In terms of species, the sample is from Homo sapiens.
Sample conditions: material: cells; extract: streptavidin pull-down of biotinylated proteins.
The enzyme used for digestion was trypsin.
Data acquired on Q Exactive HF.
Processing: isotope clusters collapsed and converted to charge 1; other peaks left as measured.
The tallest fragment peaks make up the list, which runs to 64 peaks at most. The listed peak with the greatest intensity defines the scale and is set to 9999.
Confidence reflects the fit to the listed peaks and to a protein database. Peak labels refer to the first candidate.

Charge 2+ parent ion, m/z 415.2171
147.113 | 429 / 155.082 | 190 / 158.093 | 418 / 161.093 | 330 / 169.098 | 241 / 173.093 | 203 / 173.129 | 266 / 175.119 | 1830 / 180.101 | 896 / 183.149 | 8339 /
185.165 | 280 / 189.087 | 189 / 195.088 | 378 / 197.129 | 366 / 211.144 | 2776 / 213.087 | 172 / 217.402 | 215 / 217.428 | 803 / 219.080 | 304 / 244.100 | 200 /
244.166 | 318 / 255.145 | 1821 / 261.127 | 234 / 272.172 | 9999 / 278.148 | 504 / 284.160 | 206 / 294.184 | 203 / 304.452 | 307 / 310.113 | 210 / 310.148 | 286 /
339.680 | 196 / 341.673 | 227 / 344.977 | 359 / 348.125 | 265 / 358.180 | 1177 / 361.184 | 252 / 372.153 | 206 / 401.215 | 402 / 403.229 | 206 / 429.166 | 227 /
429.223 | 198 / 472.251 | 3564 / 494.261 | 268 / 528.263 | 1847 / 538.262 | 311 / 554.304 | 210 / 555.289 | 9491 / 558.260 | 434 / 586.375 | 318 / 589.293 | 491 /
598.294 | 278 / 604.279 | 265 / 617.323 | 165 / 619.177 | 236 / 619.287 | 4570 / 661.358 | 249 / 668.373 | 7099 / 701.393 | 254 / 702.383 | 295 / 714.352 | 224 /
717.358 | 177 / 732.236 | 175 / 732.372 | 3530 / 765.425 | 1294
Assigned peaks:
  158.093 y1-NH3
  175.119 y1
  183.149 a2
  211.144 b2
  219.080 internal M[+15.9949]A
  255.145 y2-NH3
  261.127 internal LM[+15.9949]
  272.172 y2
  278.148 y5-CH4SO++
  294.184 b3-CH4SO
  310.148 y5++
  348.125 internal M[+15.9949]AE
  358.180 b3
  401.215 y3
  472.251 y4
  494.261 b5-CH4SO
  555.289 y5-CH4SO
  558.260 b5
  619.287 y5
  668.373 y6-CH4SO
  732.372 y6
Peptide call: PLM[+15.9949]AEPR, high
PTMs: oxidation on M3
Calculated mass: 828.4164 Da
Bond coverage: 6 of 6
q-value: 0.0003
Protein: Cleavage stimulation factor subunit 2 (CSTF2, P33240)
Residues: 382-388
Precursor neutral mass: 828.420 Da
Residues the ladder does not order: none